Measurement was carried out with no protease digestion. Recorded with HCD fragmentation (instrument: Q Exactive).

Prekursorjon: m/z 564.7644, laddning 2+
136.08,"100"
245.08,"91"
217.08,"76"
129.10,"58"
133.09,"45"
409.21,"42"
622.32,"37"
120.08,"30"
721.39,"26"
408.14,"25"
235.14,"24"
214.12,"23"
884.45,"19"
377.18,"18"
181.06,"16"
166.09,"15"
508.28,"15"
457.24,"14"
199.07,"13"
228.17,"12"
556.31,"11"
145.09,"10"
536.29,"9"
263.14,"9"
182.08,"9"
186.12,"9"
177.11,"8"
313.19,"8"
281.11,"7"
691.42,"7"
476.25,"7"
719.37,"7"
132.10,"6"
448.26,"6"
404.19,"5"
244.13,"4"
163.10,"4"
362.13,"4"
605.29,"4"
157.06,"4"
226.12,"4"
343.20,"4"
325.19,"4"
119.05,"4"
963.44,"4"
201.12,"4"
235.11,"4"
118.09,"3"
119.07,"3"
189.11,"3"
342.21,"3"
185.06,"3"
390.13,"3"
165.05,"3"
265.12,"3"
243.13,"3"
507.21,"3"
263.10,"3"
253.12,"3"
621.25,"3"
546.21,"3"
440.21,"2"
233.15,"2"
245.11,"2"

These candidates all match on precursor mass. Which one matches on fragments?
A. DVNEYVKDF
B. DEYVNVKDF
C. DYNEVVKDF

Pick B, DEYVNVKDF. Tally of matched b and y ions: 6 for A, 12 for B and 6 for C.

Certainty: 0.99
Fragment matches:
m/z 166.09: y1
m/z 281.11: y2
m/z 409.21: y3
m/z 508.28: y4
m/z 622.32: y5
m/z 721.39: y6
m/z 884.45: y7
m/z 245.08: b2
m/z 408.14: b3
m/z 507.21: b4
m/z 621.25: b5
m/z 963.44: b8
m/z 263.10: y2-18
m/z 605.29: y5-17
m/z 390.13: b3-18
m/z 217.08: a2
m/z 186.12: VN-28 internal
m/z 214.12: VN internal
m/z 228.17: VK internal
m/z 235.14: YV-28 internal
m/z 244.13: KD internal
m/z 263.14: YV internal
m/z 313.19: VNV internal
m/z 342.21: NVK internal
m/z 343.20: VKD internal
m/z 377.18: YVN internal
m/z 457.24: NVKD internal
m/z 476.25: YVNV internal
m/z 120.08: immonium F
m/z 136.08: immonium Y